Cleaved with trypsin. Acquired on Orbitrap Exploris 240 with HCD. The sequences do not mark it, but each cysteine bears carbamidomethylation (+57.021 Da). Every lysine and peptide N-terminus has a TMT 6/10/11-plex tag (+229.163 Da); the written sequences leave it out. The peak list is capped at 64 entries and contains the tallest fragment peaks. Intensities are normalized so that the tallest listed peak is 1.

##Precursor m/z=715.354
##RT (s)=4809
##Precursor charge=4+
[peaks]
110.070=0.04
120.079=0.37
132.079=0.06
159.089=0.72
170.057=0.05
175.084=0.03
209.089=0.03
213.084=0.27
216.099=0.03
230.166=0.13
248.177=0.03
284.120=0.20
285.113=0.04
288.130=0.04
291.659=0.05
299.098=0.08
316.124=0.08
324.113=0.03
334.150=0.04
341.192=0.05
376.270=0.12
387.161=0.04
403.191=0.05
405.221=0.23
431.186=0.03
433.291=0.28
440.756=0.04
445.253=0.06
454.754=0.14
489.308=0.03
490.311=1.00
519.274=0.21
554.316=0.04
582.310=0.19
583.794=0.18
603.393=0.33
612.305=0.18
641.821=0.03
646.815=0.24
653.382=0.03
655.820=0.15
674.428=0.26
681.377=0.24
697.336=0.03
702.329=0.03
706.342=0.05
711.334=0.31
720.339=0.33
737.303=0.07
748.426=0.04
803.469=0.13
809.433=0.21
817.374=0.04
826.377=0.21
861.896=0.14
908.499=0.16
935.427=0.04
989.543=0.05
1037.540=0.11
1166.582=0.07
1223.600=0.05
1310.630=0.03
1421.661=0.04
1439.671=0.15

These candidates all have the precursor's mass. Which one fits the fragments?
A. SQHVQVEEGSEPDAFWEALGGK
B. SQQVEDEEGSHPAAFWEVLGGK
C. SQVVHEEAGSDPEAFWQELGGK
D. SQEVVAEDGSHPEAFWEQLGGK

A. Ion matches (b and y): 29 for A, 5 for B, 7 for C and 5 for D.

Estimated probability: 0.99
Ion assignments: 490.311 y(3); 159.089 imm(W); 120.079 imm(F); 603.393 y(4); 720.339 b(11)^2+; 711.334 b(11)-18^2+; 433.291 y(2); 213.084 internal PD; 674.428 y(5); 681.377 b(4); 646.815 b(10)-18^2+; 405.221 b(5)^2+; 826.377 b(13)^2+; 519.274 b(7)^2+; 809.433 b(5); 284.120 internal PDA; 582.310 b(3); 583.794 b(8)^2+; 612.305 b(9)^2+; 908.499 b(6); 1439.671 b(11); 655.820 b(10)^2+; 454.754 b(6)^2+; 861.896 b(14)^2+; 230.166 intact tag; 803.469 y(6); 376.270 y(1); 1037.540 b(7); 316.124 internal WE; 1166.582 b(8); 445.253 b(2); 341.192 b(4)^2+; 291.659 b(3)^2+; 1223.600 b(9); 989.543 y(7); 1421.661 b(11)-18; 817.374 b(13)-18^2+; 334.150 internal FW; 387.161 internal WEA; 288.130 internal WE-28; 935.427 b(15)^2+; 110.070 imm(H); 554.316 a(3); 1310.630 b(10); 653.382 a(4); 431.186 internal PDAF